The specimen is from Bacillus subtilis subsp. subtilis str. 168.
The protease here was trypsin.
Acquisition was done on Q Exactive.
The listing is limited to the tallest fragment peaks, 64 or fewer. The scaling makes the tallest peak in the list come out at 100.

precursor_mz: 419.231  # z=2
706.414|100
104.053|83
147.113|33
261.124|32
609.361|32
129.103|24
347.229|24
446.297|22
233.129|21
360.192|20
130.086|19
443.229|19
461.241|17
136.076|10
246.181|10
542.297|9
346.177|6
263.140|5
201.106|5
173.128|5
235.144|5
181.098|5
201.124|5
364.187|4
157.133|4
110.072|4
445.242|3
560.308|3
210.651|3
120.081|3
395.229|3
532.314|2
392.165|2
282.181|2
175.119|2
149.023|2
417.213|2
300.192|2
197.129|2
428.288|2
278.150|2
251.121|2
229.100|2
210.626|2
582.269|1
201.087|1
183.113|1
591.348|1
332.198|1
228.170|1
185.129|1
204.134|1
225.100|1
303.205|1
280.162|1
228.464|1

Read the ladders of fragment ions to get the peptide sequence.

The neutral mass calculated from the precursor m/z 419.231 and charge 2+ is 836.447 Da.

With water plus a proton (19.018) as the starting point, the y ladder from the C-terminus reads:
y1 147.113: +128.095 = K
y2 246.181: +99.068 = V
y3 347.229: +101.048 = T
y4 446.297: +99.068 = V
y5 609.361: +163.064 = Y
y6 706.414: +97.053 = P
From the last y ion up to MH+: 131.04 = M

b-ion ladder, read starting at the N-terminus, from a single proton (1.007):
b2 229.100: +228.093 = a gap that may be D + L/I, or E + V, or M + P, or N + N (this step gives no order)
b3 392.165: +163.065 = Y

For the matched peptide, MPYVTVK, the calculated mass is 836.447 Da.

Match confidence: 99%
Peak assignments:
  147.113 y1
  246.181 y2
  347.229 y3
  446.297 y4
  609.361 y5
  706.414 y6
  229.100 b2
  392.165 b3
  129.103 y1-H2O
  130.086 y1-NH3
  228.170 y2-H2O
  428.288 y4-H2O
  591.348 y5-H2O
  201.106 a2
  173.128 int(VT-CO)
  183.113 int(VT-H2O)
  201.124 int(VT)
  233.129 int(PY-CO)
  235.144 int(YV-CO)
  261.124 int(PY)
  263.140 int(YV)
  282.181 int(VTV-H2O)
  300.192 int(VTV)
  346.177 int(YVT-H2O)
  360.192 int(PYV)
  364.187 int(YVT)
  461.241 int(PYVT)
  560.308 int(PYVTV)
  104.053 immonium M
  136.076 immonium Y